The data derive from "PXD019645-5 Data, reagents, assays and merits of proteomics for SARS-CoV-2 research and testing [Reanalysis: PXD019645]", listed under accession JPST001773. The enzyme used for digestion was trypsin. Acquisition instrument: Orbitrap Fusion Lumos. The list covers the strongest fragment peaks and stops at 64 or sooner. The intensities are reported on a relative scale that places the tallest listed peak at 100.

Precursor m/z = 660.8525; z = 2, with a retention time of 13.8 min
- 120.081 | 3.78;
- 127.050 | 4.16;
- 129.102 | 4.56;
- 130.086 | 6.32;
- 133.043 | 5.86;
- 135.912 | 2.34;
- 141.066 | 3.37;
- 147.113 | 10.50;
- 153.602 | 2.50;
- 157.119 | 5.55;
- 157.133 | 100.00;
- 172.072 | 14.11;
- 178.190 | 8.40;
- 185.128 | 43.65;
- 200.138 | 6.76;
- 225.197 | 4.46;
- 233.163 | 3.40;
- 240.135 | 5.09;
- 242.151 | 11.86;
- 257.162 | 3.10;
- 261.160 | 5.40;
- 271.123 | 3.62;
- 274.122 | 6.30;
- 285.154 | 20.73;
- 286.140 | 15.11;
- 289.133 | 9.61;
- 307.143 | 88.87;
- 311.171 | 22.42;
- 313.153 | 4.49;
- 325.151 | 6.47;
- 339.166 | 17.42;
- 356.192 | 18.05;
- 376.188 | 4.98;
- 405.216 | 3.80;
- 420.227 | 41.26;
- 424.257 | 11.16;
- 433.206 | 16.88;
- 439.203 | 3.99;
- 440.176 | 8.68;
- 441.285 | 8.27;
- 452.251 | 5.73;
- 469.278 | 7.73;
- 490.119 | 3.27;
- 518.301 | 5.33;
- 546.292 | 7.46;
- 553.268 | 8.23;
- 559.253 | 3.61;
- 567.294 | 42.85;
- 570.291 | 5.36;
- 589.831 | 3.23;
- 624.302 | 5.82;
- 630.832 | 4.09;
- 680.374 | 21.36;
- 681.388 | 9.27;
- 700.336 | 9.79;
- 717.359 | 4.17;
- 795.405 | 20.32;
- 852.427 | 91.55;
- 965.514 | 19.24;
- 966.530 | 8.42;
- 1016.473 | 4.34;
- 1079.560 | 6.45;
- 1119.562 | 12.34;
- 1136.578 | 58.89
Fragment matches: 147.113 is y1 +K | 307.143 is y2 +C(cam) | 420.227 is y3 +I | 567.294 is y4 +F | 680.374 is y5 +I | 795.405 is y6 +D | 852.427 is y7 +G | 965.514 is y8 +L | 1079.560 is y9 +N | 1136.578 is y10 +G | 185.128 is b2 +AL | 242.151 is b3 +G | 356.192 is b4 +N | 469.278 is b5 +L | 129.102 is y1-H2O | 130.086 is y1-NH3 | 289.133 is y2-H2O | 339.166 is b4-NH3 | 452.251 is b5-NH3 | 624.302 is b7-NH3 | 157.133 is a2 | 441.285 is a5 | 172.072 is int(GN) | 233.163 is int(IF-CO) | 261.160 is int(IF) | 274.122 is int(IC(cam)) | 285.154 is int(LGN) | 286.140 is int(LGD) | 376.188 is int(DIF) | 433.206 is int(GDIF) | 120.081 is F immonium | 133.043 is C(cam) immonium
Proposed peptide: ALGNLGDIFIC(cam)K (prob. 0.99)
Calculated mass: 1319.6908 Da; Precursor mass error: -0.2 ppm; Share of listed intensity explained: 79%; Bonds covered: 10 of 11; Residues whose order the peaks leave open: A1-L2